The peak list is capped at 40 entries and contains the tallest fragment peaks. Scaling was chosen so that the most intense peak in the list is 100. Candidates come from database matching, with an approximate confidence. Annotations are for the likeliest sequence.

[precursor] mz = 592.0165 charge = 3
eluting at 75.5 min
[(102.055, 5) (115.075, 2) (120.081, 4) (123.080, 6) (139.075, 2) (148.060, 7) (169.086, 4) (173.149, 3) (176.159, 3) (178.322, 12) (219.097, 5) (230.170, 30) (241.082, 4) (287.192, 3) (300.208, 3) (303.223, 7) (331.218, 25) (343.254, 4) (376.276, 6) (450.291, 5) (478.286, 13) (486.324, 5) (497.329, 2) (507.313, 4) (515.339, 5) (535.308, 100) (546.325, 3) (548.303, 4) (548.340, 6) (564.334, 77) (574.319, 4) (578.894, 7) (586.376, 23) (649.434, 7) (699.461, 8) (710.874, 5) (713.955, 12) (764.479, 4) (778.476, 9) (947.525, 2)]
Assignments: 148.06 is y1 +E, 219.10 is y2 +A, 947.53 is y6, 343.25 is b1 +(tmt)-L, 515.34 is b3 +AT, 586.38 is b4 +A, 699.46 is b5 +L, 649.43 is b8 2+ +QK(tmt)L, 713.96 is b9 2+ +E, 778.48 is b10 2+ +E, 497.33 is b3-H2O, 102.06 is Imm-E, 230.17 is intact tag
Plausible peptides: {"(tmt)-LATALQK(tmt)LEEAE": 0.99}
Formula: C73[13C]8H138N16[15N]2O25
Calculated monoisotopic mass: 1773.0290 Da
Mass error: -0.7 ppm
Share of listed intensity explained: 27%
Bond coverage: 9 of 11
Precursor neutral mass: 1773.028 Da

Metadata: The sample was taken from Mus musculus. The sample: strain: C57BL/6J; material: quadriceps muscle; extract: TiO2 phosphopeptide enrichment (acetyl-lysine flow-through); sex: male; mixed groups: young, aged, aged + Corylin, pooled reference. For digestion, trypsin was used. The instrument in this experiment was Orbitrap Fusion Lumos.